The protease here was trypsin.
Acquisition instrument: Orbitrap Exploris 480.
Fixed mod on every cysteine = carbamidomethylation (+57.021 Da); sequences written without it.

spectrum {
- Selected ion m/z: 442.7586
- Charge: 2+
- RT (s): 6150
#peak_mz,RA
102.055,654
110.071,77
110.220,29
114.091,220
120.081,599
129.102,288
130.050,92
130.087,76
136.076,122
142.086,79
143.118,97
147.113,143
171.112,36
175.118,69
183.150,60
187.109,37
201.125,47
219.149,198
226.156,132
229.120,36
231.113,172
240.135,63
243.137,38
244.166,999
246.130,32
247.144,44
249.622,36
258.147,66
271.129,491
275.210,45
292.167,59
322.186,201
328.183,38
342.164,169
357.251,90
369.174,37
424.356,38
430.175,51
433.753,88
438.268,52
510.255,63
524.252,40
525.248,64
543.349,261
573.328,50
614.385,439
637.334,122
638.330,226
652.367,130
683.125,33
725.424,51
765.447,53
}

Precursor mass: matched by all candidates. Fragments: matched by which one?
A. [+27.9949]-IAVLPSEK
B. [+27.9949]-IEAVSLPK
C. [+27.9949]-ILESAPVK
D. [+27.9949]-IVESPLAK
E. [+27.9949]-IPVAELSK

B
How many b and y ions match? 3 for A, 8 for B, 2 for C, 2 for D and 2 for E.

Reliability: 85%
Identified fragments: imm. E 102.06; a1 114.09; y1-H2O 129.10; y1-NH3 130.09; b1 142.09; AV-CO internal 143.12; y1 147.11; AV internal 171.11; VS internal 187.11; SL internal 201.13; y2-H2O 226.16; a2 243.14; y2 244.17; b2 271.13; b3 342.16; y3 357.25; precursor-H2O 2+ 433.75; b5-H2O 510.26; y5 543.35; y6 614.39; y7-H2O 725.42